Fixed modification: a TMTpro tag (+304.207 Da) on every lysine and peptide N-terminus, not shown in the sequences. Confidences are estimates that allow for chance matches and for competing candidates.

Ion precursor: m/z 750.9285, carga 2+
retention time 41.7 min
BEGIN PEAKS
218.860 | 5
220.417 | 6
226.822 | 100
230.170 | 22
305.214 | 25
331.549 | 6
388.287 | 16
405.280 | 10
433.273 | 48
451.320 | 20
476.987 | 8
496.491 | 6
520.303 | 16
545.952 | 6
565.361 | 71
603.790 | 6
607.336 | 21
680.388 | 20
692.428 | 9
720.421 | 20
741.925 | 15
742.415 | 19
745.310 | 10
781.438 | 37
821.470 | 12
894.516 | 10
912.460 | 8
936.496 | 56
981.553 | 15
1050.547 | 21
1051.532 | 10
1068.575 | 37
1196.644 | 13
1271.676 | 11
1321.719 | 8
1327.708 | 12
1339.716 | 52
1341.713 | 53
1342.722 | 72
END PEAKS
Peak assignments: 451.320: y1+ +K, 565.361: y2+ +N, 680.388: y3+ +D, 781.438: y4+ +T, 894.516: y5+ +L, 981.553: y6+ +S, 1068.575: y7+ +S, 433.273: b1+ +Q, 520.303: b2+ +S, 607.336: b3+ +S, 720.421: b4+ +L, 821.470: b5+ +T, 936.496: b6+ +D, 1050.547: b7+ +N, 405.280: a1+, 692.428: a4+, 741.925: precursor-H2O++, 742.415: precursor-NH3++, 305.214: whole tag
Match: QSSLTDNK, 0.99
Molecular formula: C51[13C]14H111N13[15N]4O22 | Mass error: -1.1 ppm | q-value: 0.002 | Species: Bdellovibrio bacteriovorus | Termini: one end was not made by the enzyme

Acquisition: Protein digestion was performed with trypsin. Data were collected on Orbitrap Fusion Lumos.